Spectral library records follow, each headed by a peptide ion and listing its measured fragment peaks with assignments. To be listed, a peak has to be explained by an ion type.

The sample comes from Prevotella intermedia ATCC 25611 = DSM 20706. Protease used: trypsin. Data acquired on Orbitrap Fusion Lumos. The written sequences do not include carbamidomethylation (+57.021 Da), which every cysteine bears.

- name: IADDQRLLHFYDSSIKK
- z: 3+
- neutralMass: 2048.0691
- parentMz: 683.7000
m/z       RA        ion
=============================
110.071   22        Imm-H
120.080   23        Imm-F
129.102   69        y1-H2O
130.086   17        y1-NH3
136.075   100       Imm-Y
147.113   39        y1
157.133   10        a2
185.128   8         b2
275.208   8         y2
359.120   10        int(DDQ)
531.789   7         b9^2+
744.369   8         b12^2+
812.426   7         b7
822.396   10        b14-H2O^2+
925.511   16        b8
932.981   9         y15^2+
968.499   13        y16^2+
987.518   7         y8
P(correct): 0.99

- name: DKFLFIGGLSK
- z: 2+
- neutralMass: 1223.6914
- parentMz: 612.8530
m/z       RA        ion
=============================
86.096    21        Imm-L/I
120.080   18        Imm-F
129.102   100       y1-H2O
130.086   11        y1-NH3
147.113   20        y1
216.134   8         a2
226.119   63        b2-H2O
227.102   8         b2-NH3
228.134   6         int(IGG)
233.165   11        int(FL-CO)
234.145   26        y2
244.129   40        b2
261.160   16        int(FL)
329.221   4         y3-H2O
347.230   6         y3
363.204   8         a3
373.187   29        b3-H2O
375.202   7         int(FIGG)
391.198   45        b3
404.250   12        y4
408.229   11        int(FLF)
461.272   54        y5
476.287   7         a4
504.282   13        b4
555.340   10        y10^2+
574.357   41        y6
603.846   6         precursor-H2O^2+
651.349   6         b5
721.425   86        y7
834.510   83        y8
878.480   5         b8
963.567   7         y9-H2O
981.577   85        y9
P(correct): 0.99